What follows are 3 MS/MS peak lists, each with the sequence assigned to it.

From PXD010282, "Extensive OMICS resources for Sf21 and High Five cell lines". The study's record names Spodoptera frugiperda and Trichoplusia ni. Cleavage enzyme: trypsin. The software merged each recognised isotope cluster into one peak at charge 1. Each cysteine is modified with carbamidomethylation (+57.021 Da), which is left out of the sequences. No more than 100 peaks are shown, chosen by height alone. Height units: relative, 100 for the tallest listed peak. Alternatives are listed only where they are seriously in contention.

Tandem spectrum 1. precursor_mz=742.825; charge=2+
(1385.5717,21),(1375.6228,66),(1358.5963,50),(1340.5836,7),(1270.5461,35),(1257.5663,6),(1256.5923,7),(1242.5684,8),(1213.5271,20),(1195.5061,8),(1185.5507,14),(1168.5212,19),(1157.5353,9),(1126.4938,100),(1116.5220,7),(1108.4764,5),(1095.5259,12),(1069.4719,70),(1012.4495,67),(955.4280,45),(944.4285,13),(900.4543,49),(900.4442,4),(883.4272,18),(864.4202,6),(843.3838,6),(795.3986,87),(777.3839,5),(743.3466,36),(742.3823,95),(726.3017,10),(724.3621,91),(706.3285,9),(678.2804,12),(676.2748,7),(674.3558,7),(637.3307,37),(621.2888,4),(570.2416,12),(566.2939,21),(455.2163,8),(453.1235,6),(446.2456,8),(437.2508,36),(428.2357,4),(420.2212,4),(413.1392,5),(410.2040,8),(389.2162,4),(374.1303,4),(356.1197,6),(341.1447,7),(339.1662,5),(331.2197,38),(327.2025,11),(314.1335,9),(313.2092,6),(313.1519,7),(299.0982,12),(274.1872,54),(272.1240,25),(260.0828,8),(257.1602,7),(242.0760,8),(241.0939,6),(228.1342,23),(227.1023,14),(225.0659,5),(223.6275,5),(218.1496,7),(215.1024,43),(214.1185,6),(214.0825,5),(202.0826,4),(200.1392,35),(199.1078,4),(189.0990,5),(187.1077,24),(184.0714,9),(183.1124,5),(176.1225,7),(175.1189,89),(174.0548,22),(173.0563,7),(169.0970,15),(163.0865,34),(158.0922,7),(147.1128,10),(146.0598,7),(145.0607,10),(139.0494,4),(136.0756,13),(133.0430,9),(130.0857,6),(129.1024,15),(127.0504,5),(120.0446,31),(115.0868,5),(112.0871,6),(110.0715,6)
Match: VN[Deamidated]GSGGGCASAEYVR
Chance of being right: 98%
Labelled peaks:
112.0871 R-NH3 immonium
127.0504 int GS-H2O
133.0430 C(cam) immonium
136.0756 Y immonium
145.0607 int GS
158.0922 y1-NH3
173.0563 int N[Deamidated]G
175.1189 y1
176.1225 y1 iso1
184.0714 int GSG-H2O
187.1077 a2
202.0826 int GSG
215.1024 b2
257.1602 y2-NH3
272.1240 b3
274.1872 y2
341.1447 b4-H2O
420.2212 y3-NH3
437.2508 y3
566.2939 y4
637.3307 y5
724.3621 y6
777.3839 y7-H2O
795.3986 y7
955.4280 y8
1012.4495 y9
1069.4719 y10
1108.4764 y11-H2O
1126.4938 y11
1195.5061 y12-H2O
1213.5271 y12
1270.5461 y13
1385.5717 y14

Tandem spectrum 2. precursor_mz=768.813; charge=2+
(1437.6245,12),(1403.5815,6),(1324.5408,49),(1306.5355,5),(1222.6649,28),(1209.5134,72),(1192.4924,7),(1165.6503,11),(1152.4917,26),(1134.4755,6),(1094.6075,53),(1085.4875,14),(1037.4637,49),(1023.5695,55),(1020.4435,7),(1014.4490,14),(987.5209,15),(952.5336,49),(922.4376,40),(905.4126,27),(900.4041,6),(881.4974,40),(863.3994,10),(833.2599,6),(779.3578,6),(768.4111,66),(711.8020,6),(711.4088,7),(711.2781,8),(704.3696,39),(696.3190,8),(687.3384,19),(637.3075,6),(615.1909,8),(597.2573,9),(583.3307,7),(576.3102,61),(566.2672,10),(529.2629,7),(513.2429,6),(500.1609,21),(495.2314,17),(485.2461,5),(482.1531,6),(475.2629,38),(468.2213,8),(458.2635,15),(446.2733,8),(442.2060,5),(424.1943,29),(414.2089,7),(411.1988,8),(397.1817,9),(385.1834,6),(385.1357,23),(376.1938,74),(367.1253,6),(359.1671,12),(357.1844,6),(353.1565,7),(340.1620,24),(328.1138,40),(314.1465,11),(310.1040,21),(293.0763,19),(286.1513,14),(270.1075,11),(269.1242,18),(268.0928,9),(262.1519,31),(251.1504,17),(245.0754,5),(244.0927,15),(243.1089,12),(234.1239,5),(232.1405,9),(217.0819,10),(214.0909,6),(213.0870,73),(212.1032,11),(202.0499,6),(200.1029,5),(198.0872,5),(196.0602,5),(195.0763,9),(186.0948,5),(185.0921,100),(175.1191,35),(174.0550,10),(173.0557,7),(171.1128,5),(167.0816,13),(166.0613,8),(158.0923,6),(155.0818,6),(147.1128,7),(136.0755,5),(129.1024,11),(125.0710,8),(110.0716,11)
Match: DPDGDDW[Dioxidation]QTVNSR
Chance of being right: 90%
Labelled peaks:
158.0923 y1-NH3
173.0557 int DG
175.1191 y1
185.0921 a2
186.0948 a2 iso1
195.0763 b2-H2O
213.0870 b2
214.0909 b2 iso1
262.1519 y2
270.1075 int PDG
310.1040 b3-H2O
328.1138 b3
359.1671 y3-NH3
367.1253 b4-H2O
376.1938 y3
385.1357 b4
475.2629 y4
482.1531 b5-H2O
500.1609 b5
576.3102 y5
615.1909 b6
687.3384 y6-NH3
704.3696 y6
833.2599 b7
905.4126 y7-NH3
922.4376 y7
1020.4435 y8-NH3
1037.4637 y8
1134.4755 y9-H2O
1152.4917 y9
1192.4924 y10-NH3
1209.5134 y10
1306.5355 y11-H2O
1324.5408 y11
1403.5815 y12-H2O

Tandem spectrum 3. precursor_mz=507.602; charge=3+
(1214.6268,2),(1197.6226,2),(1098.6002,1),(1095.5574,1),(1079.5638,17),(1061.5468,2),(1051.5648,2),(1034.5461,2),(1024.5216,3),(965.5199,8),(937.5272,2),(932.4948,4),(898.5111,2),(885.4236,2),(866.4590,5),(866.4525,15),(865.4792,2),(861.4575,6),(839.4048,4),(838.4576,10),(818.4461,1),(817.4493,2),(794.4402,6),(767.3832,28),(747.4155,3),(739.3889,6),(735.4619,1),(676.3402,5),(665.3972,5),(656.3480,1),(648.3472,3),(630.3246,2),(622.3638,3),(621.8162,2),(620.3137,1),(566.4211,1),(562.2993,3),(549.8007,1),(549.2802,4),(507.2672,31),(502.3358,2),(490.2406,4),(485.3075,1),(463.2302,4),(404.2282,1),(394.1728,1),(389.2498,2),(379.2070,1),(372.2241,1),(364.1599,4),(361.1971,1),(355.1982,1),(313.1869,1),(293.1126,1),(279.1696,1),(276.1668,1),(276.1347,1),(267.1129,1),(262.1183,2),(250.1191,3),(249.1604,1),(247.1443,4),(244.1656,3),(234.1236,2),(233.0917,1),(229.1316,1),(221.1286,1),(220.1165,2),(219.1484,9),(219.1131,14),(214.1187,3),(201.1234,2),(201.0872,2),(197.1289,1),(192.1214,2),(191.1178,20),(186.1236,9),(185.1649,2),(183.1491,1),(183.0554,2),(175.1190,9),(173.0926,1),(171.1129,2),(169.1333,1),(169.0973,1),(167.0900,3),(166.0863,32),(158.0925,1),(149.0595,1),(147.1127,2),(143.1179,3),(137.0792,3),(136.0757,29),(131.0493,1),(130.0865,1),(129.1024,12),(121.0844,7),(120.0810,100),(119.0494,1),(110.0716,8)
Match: FAGKPEHVVNYLF
Chance of being right: 99%
Labelled peaks:
110.0716 H immonium
120.0810 F immonium
121.0844 F immonium iso1
136.0757 Y immonium
137.0792 Y immonium iso1
166.0863 y1
167.0900 y1 iso1
186.1236 int GK
191.1178 a2
192.1214 a2 iso1
214.1187 int VN
219.1131 b2
220.1165 b2 iso1
276.1347 b3
279.1696 y2
313.1869 int VVN
355.1982 int KPE
364.1599 int PEH
404.2282 b4
463.2302 int PEHV
562.2993 int PEHVV
621.8162 b11++
630.3246 b6
676.3402 int PEHVVN
739.3889 a7
767.3832 b7
838.4576 a8
866.4525 b8
937.5272 a9
965.5199 b9
1051.5648 a10
1061.5468 b10-H2O
1079.5638 b10